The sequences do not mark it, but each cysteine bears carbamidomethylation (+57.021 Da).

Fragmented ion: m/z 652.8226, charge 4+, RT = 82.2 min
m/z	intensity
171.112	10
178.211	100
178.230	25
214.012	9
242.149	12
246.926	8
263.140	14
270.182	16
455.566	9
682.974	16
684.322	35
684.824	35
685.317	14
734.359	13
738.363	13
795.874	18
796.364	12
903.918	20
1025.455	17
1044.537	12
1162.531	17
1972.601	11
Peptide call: GLVYIQQTDDSLIHFCWK[GG]DR (90%)
PTMs: a diglycine remnant of ubiquitin on K18
Monoisotopic mass: 2607.2540 Da
Error: +2.8 ppm
Intensity explained: 26%
Source protein: Proteasomal ubiquitin receptor ADRM1 (ADRM1, Q16186)
Residues: 45-64
Neutral mass: 2607.261 Da
Order not fixed by the main ion series: G1-L2, Y4-Q7, T8-D9, S11-I13, F15-R20
Ion assignments: 171.112 [b2], 270.182 [b3], 738.363 [y10 2+], 795.874 [y11 2+], 903.918 [y13 2+], 1025.455 [y6], 1162.531 [y7]

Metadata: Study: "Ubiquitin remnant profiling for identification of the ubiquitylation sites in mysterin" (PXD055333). Material from Homo sapiens was analysed. Recorded for this sample: strain: HEK293T; material: cells; genotype: mysterin ATPase mutant (K2426A/K2775A) overexpression; extract: K-ε-GG ubiquitin remnant peptide enrichment. Proteins were cut into peptides with trypsin. The peptide ions were fragmented by HCD; the mass spectrometer was Orbitrap Fusion Lumos.